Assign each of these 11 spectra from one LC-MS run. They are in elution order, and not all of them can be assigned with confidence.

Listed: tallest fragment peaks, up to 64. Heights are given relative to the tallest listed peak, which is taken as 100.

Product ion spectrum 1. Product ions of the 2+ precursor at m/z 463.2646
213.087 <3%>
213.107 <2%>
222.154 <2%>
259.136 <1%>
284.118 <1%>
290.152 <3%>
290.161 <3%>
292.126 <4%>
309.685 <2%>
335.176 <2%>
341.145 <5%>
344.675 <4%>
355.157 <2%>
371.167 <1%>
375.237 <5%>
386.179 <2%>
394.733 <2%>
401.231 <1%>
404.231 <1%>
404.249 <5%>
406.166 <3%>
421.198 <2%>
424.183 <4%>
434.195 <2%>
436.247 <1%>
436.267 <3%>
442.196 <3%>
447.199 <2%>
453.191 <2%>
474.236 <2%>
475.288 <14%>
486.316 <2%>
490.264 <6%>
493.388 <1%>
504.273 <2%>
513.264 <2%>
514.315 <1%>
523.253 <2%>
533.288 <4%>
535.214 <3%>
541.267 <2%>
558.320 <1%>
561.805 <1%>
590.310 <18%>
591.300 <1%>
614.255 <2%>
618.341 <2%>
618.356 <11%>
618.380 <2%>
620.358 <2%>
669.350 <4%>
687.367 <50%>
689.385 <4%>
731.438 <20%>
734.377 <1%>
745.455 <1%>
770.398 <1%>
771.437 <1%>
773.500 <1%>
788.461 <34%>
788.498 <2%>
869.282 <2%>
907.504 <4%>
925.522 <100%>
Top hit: HGLKDVTR
Confidence in the match: 0.99
Interpreted peaks: 925.522 [precursor]; 788.461 [y_7]; 731.438 [y_6]; 618.356 [y_5]; 490.264 [y_4]; 375.237 [y_3]; 533.288 [b_5-H2O]; 436.267 [b_4]; 290.161 [b_3-H2O]; 394.733 [y_7 2+]; 309.685 [y_5 2+]; 771.437 [y_7-NH3]; 734.377 [b_7-NH3]; 259.136 [y_2-NH3]

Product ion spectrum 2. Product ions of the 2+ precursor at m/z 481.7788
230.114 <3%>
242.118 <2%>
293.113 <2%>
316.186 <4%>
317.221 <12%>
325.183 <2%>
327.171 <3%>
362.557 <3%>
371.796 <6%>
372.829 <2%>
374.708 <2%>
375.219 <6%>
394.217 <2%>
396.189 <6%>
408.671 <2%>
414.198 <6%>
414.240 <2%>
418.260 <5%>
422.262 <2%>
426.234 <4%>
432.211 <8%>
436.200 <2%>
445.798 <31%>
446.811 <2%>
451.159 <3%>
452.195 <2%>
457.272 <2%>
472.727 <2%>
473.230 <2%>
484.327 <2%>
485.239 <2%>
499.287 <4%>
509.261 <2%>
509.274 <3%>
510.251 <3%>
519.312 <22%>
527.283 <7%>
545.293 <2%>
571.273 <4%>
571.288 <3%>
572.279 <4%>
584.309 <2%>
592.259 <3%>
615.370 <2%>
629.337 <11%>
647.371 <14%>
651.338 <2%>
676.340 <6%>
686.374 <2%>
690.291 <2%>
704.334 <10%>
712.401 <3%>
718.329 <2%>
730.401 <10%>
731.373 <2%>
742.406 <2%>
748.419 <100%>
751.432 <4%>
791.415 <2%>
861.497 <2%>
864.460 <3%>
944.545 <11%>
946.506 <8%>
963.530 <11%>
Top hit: TITQTTIGK
Confidence in the match: 0.99
Interpreted peaks: 748.419 [y_7]; 519.312 [y_5]; 647.371 [y_6]; 317.221 [y_3]; 730.401 [y_7-H2O]; 432.211 [internal TQTT]; 527.283 [b_5-H2O]; 418.260 [y_4]; 316.186 [b_3]; 426.234 [b_4-H2O]; 230.114 [internal TQ]; 374.708 [y_7 2+]; 861.497 [y_8]; 545.293 [b_5]; 742.406 [b_7-NH3]

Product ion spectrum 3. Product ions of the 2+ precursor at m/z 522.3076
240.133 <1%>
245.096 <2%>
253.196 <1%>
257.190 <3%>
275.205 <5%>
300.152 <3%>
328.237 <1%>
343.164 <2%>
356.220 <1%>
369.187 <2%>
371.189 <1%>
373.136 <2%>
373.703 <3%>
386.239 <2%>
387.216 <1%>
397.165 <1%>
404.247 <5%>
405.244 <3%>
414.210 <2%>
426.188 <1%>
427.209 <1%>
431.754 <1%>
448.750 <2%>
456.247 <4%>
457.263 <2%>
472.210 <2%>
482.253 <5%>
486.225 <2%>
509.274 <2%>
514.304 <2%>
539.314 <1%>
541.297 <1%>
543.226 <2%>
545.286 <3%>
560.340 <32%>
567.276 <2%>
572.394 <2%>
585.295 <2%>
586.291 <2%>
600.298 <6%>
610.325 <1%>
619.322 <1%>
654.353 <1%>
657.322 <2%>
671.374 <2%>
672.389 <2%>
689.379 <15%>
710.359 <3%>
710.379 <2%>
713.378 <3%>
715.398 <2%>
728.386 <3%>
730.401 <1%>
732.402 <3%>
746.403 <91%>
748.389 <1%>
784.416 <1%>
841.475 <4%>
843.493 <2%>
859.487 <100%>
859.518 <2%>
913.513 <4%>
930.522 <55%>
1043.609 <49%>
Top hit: LALGEGVEKK
Confidence in the match: 0.99
Interpreted peaks: 859.487 [y_8]; 746.403 [y_7]; 930.522 [y_9]; 1043.609 [precursor]; 560.340 [y_5]; 689.379 [y_6]; 404.247 [y_3]; 275.205 [y_2]; 841.475 [y_8-H2O]; 728.386 [y_7-H2O]; 373.703 [y_7 2+]; 300.152 [internal LGE]; 386.239 [y_3-H2O]; 671.374 [y_6-H2O]; 371.189 [internal ALGE]; 541.297 [b_6]

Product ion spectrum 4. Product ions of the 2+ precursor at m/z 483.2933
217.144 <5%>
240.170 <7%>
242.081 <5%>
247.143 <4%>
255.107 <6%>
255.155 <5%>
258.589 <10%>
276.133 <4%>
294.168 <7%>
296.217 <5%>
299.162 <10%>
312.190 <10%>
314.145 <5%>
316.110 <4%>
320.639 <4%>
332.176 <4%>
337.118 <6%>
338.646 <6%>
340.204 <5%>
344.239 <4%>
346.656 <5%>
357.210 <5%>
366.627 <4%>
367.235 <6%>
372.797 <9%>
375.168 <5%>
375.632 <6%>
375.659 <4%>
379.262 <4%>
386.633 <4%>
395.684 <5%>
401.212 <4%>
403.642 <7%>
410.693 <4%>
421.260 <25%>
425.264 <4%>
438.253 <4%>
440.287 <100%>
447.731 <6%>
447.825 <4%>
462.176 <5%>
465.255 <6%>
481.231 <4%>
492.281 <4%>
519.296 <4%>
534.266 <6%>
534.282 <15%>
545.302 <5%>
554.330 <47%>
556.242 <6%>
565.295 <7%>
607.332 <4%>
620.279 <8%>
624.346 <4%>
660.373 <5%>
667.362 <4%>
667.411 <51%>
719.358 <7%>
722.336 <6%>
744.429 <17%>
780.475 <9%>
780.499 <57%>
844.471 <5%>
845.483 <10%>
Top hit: GQILNPPVK
Confidence in the match: 0.99
Interpreted peaks: 440.287 [y_4]; 780.499 [y_7]; 667.411 [y_6]; 554.330 [y_5]

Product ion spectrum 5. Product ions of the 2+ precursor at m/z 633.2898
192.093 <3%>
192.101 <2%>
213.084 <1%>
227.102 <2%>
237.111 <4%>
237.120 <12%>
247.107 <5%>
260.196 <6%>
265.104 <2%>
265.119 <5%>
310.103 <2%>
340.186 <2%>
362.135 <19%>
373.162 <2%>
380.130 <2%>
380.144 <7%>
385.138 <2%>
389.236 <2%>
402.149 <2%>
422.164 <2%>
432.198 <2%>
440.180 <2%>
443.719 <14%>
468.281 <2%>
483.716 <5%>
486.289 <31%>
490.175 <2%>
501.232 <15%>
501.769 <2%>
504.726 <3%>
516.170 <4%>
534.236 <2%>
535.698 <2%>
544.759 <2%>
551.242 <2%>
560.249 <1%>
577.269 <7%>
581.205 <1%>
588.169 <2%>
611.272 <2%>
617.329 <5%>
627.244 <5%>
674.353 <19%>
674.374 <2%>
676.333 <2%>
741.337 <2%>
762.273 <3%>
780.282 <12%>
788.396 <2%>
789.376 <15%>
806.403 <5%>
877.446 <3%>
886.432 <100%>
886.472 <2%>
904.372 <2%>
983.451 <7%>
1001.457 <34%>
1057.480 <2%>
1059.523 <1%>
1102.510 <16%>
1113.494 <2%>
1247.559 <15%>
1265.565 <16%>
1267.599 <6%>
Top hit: YTDPDGMPELK
Confidence in the match: 0.99
Interpreted peaks: 886.432 [y_8]; 1001.457 [y_9]; 486.289 [y_4]; 674.353 [y_6]; 362.135 [b_3-H2O]; 1102.510 [y_10]; 1265.565 [precursor]; 789.376 [y_7]; 501.232 [y_9 2+]; 443.719 [y_8 2+]; 237.120 [a_2]; 780.282 [b_7]; 380.144 [b_3]; 983.451 [y_9-H2O]; 260.196 [y_2]; 627.244 [internal PDGMPE]; 265.119 [b_2]; 247.107 [b_2-H2O]; 617.329 [y_5]; 762.273 [b_7-H2O]; 389.236 [y_3]; 468.281 [y_4-H2O]; 227.102 [internal PE]; 340.186 [internal PEL]; 213.084 [internal DP]

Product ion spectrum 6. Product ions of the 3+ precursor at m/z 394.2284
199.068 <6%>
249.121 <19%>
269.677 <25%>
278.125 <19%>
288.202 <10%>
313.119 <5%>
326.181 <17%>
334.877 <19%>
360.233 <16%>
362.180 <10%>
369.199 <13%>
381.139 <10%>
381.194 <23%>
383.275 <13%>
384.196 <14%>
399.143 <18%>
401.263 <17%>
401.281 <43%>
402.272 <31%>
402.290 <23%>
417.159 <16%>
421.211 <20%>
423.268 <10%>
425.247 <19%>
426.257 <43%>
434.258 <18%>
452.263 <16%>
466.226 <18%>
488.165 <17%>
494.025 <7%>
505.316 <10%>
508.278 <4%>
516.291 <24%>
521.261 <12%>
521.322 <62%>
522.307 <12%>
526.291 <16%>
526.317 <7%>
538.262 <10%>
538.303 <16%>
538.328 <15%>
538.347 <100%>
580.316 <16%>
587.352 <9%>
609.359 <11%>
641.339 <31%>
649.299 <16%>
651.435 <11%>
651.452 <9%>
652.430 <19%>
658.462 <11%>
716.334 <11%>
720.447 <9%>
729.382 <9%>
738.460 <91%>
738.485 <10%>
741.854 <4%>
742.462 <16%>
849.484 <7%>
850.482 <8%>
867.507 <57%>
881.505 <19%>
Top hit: LEAESIHILR
Confidence in the match: 0.99
Interpreted peaks: 538.347 [y_4]; 738.460 [y_6]; 521.322 [y_4-NH3]; 867.507 [y_7]; 401.281 [y_3]; 269.677 [y_4 2+]; 425.247 [y_7-H2O 2+]; 434.258 [y_7 2+]; 417.159 [internal EAES]; 383.275 [y_3-H2O]; 651.435 [y_5]; 288.202 [y_2]; 720.447 [y_6-H2O]; 850.482 [y_7-NH3]; 849.484 [y_7-H2O]

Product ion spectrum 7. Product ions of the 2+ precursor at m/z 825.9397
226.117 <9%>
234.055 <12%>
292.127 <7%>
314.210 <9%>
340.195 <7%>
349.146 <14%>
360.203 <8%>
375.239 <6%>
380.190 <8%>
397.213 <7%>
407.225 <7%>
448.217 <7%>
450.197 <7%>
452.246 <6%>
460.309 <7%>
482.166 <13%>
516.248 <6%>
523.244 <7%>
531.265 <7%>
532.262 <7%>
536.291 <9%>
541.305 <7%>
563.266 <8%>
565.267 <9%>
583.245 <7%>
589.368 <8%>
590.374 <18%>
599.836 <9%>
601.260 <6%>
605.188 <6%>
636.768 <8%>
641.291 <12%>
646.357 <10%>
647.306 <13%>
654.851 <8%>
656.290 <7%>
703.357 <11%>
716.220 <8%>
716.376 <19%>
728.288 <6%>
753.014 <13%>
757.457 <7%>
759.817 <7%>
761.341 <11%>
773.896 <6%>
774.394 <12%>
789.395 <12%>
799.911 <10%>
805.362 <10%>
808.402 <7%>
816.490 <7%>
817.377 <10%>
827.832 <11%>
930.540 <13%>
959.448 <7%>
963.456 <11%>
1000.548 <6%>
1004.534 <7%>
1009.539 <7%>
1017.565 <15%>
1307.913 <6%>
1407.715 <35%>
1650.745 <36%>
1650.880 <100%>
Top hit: LTGYQASNQVTITVR
Confidence in the match: 0.90
Interpreted peaks: 1650.880 [precursor]; 1017.565 [y_9]; 930.540 [y_8]; 963.456 [b_9]; 817.377 [b_8-H2O]; 536.291 [y_10-NH3 2+]; 599.836 [y_11-H2O 2+]; 589.368 [y_5]; 816.490 [y_7]; 1000.548 [y_9-NH3]; 375.239 [y_3]

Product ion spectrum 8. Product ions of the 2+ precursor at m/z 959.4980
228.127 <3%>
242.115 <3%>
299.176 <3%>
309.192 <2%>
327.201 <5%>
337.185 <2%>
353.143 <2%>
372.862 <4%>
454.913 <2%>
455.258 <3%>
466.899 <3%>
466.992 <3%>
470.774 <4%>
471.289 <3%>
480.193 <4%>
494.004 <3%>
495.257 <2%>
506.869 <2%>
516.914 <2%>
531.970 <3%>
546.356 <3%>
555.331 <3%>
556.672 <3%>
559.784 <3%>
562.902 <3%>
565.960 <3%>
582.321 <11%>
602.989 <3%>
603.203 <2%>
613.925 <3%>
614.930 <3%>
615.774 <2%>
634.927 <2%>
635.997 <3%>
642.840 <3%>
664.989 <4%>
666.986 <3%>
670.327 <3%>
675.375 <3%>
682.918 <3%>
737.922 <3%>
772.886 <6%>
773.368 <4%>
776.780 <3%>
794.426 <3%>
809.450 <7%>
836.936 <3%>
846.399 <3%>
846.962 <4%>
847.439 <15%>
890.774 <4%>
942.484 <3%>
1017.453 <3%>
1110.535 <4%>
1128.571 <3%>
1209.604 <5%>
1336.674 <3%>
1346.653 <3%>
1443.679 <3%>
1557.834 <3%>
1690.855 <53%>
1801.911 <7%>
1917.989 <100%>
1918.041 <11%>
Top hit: VQPGSLGAVGFDDEGIKTK
Confidence in the match: 0.90
Interpreted peaks: 1917.989 [precursor]; 1690.855 [y_17]; 582.321 [b_6]; 1801.911 [y_18-NH3]; 809.450 [b_9]; 1336.674 [y_13]; 836.936 [y_17-H2O 2+]; 546.356 [y_5]; 1128.571 [b_12]

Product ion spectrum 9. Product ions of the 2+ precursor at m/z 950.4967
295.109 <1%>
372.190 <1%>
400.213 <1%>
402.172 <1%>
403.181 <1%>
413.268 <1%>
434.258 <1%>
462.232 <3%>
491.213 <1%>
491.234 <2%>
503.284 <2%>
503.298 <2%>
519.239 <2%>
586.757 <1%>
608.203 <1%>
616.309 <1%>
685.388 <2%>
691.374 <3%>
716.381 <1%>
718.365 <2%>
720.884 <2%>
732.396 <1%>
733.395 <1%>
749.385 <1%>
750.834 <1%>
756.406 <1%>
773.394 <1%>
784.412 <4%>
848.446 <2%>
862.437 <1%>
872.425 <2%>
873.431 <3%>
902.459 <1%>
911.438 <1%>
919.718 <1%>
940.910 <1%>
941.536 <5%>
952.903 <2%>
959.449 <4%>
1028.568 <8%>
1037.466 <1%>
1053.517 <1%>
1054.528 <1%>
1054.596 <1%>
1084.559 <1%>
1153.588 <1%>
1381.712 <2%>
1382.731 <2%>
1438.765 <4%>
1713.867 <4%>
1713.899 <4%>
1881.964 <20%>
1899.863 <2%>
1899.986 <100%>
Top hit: VSFGAGPQQSPDIIQVTR
Confidence in the match: 0.90
Interpreted peaks: 1899.986 [precursor]; 1028.568 [y_9]; 941.536 [y_8]; 1438.765 [y_13]; 1713.899 [y_16]; 959.449 [b_10]; 691.374 [y_12 2+]; 462.232 [b_5]; 503.298 [y_4]; 848.446 [y_16-H2O 2+]; 872.425 [b_9]; 616.309 [b_7]

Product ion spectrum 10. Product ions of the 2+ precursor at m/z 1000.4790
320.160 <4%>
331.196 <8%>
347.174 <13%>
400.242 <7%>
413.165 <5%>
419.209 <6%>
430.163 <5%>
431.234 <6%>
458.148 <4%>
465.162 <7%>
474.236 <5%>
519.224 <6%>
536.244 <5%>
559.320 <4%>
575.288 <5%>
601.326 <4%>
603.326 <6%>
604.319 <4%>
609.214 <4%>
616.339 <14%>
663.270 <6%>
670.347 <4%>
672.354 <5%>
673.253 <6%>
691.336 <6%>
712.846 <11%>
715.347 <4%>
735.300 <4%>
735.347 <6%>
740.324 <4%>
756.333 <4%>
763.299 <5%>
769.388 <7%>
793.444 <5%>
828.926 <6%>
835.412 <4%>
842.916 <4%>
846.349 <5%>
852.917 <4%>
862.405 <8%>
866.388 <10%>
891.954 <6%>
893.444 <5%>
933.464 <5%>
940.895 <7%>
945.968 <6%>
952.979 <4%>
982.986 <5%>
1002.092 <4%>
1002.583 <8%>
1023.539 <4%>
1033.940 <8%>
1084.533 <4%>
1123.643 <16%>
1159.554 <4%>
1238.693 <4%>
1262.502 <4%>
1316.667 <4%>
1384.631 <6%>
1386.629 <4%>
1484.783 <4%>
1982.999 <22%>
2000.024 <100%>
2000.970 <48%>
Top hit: YDADPEADPVPTIVDINR
Confidence in the match: 0.60
Interpreted peaks: 1123.643 [y_10]; 616.339 [y_5]; 465.162 [b_4]; 1384.631 [b_13]; 673.253 [b_6-H2O]; 852.917 [y_16-NH3 2+]; 1238.693 [y_11]

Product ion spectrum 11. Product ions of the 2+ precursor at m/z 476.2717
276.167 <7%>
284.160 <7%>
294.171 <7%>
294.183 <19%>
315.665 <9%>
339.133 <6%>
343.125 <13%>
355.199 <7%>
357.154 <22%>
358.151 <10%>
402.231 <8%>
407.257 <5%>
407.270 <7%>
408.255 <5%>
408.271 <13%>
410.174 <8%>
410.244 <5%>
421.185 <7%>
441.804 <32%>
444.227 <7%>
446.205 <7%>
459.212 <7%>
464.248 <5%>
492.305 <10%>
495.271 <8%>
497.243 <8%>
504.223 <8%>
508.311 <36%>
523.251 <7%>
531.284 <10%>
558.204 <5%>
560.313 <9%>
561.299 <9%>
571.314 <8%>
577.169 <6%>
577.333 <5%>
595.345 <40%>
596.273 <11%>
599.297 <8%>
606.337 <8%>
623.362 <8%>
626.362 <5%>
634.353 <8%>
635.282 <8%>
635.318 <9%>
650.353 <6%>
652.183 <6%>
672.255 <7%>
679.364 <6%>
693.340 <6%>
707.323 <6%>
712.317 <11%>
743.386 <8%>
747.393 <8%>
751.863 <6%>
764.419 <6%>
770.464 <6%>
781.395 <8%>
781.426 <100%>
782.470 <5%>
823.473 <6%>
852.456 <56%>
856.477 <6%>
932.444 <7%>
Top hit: VAWSTLFK
Confidence in the match: 0.90
Interpreted peaks: 781.426 [y_6]; 852.456 [y_7]; 595.345 [y_5]; 508.311 [y_4]; 294.183 [y_2]; 444.227 [b_4]; 446.205 [internal AWST]; 407.270 [y_3]; 577.333 [y_5-H2O]

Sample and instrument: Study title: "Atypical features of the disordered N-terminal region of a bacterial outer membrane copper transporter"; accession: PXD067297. Sample from Caulobacter vibrioides NA1000. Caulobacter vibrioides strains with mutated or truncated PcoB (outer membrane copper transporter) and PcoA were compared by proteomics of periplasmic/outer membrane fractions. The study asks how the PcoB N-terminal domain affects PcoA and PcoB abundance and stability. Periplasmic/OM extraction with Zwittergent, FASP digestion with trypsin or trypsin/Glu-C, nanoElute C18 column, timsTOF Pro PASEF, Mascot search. The sample: strain: NA1000; medium: PYE. The proteins were cleaved with trypsin. The spectra were recorded on timsTOF Pro.